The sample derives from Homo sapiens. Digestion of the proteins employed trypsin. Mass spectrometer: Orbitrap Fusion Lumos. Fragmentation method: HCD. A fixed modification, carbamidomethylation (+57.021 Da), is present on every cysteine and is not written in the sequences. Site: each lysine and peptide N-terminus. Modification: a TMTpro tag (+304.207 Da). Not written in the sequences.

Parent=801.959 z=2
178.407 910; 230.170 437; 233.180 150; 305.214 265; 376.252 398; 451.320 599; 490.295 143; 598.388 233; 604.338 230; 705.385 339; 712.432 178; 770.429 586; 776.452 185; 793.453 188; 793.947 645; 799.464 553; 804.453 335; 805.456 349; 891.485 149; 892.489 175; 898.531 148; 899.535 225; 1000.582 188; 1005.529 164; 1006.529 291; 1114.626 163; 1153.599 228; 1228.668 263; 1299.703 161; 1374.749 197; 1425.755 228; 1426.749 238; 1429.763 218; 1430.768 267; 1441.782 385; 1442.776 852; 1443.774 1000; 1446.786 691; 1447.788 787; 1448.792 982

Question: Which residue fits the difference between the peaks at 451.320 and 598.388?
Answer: The match is phenylalanine (F): gap 147.068, residue mass 147.068.

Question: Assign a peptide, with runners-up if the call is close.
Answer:
  ANNTVSNFK (0.99)

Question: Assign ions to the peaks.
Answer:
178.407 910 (unknown); 230.170 437 (unknown); 233.180 150 (unknown); 305.214 265 (tag ion); 376.252 398 (b1); 451.320 599 (y1); 490.295 143 (b2); 598.388 233 (y2); 604.338 230 (b3); 705.385 339 (b4); 712.432 178 (y3); 770.429 586 (unknown); 776.452 185 (unknown); 793.453 188 (precursor-NH3²⁺); 793.947 645 (unknown); 799.464 553 (y4); 804.453 335 (b5); 805.456 349 (b5 iso1); 891.485 149 (b6); 892.489 175 (unknown); 898.531 148 (y5); 899.535 225 (unknown); 1000.582 188 (unknown); 1005.529 164 (b7); 1006.529 291 (unknown); 1114.626 163 (unknown); 1153.599 228 (unknown); 1228.668 263 (unknown); 1299.703 161 (unknown); 1374.749 197 (unknown); 1425.755 228 (unknown); 1426.749 238 (unknown); 1429.763 218 (unknown); 1430.768 267 (unknown); 1441.782 385 (unknown); 1442.776 852 (unknown); 1443.774 1000 (unknown); 1446.786 691 (unknown); 1447.788 787 (unknown); 1448.792 982 (unknown)

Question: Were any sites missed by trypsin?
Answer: No missed sites.